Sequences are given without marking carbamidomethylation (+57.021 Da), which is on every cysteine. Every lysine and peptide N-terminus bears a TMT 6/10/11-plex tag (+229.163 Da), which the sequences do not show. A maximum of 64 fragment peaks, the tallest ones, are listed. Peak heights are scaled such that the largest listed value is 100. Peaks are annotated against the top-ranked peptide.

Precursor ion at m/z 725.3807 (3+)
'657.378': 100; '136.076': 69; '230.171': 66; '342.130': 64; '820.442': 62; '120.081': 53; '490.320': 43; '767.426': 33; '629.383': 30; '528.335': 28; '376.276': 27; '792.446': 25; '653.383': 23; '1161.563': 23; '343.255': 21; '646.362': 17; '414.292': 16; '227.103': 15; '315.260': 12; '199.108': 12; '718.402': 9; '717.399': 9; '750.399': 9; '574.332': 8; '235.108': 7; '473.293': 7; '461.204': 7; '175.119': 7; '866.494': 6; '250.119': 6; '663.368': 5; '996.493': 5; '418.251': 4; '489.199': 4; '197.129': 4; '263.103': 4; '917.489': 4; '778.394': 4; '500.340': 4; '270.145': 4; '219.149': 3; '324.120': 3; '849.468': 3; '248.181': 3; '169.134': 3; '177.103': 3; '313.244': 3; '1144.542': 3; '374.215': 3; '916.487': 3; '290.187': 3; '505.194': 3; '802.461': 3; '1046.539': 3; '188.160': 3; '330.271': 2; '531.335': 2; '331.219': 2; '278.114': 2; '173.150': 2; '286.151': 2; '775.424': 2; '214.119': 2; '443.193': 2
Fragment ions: 376.276 = y1+ +K, 490.320 = y2+ +N, 653.383 = y3+ +Y, 767.426 = y4+ +N, 866.494 = y5+ +V, 343.255 = b1+ +I, 414.292 = b2+ +A, 528.335 = b3+ +N, 657.378 = b4+ +E, 820.442 = b5+ +Y, 917.489 = b6+ +P, 1046.539 = b7+ +E, 1161.563 = b8+ +D, 473.293 = y2-NH3+, 750.399 = y4-NH3+, 849.468 = y5-NH3+, 1144.542 = b8-NH3+, 315.260 = a1+, 500.340 = a3+, 629.383 = a4+, 792.446 = a5+, 199.108 = internal PE-CO, 214.119 = internal VN, 227.103 = internal PE, 235.108 = internal DF-CO, 250.119 = internal NY-CO, 263.103 = internal DF, 278.114 = internal NY, 324.120 = internal PED-H2O, 342.130 = internal PED, 489.199 = internal PEDF, 505.194 = internal YPED, 120.081 = Imm-F, 136.076 = Imm-Y, 230.171 = whole tag
Candidates, best first:
#1 IANEYPEDFVNYNK | 99%
Formula: C94[13C]8H150N20[15N]2O30
Theoretical neutral mass: 2173.1097 Da
Explained intensity: 86%
Cleavages seen: 13 of 13
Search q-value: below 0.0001
Source protein: Inactive phospholipase C-like protein 1 (Plcl1, Q3USB7)
Organism: Mus musculus
Precursor neutral mass: 2173.120 Da
Likely interfering peptide: TSIDAYDNFDNISLAQR (3+, m/z 724.70): 175.119 = y1+, 374.215 = y3+, 418.251 = b2+, 531.335 = b3+, 574.332 = y5+, 646.362 = b4+, 717.399 = b5+, 916.487 = y8+

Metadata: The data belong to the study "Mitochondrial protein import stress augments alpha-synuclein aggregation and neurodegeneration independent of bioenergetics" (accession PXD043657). The sample derives from Mus musculus. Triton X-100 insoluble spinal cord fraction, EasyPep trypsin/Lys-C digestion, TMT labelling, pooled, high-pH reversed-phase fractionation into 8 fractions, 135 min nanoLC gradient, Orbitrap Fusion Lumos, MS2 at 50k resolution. Sample details: material: spinal cord, Triton X-100 insoluble fraction; extract: 0.5% Triton X-100 insoluble fraction. The digesting enzyme was trypsin. Mass spectrometer: Orbitrap Fusion Lumos.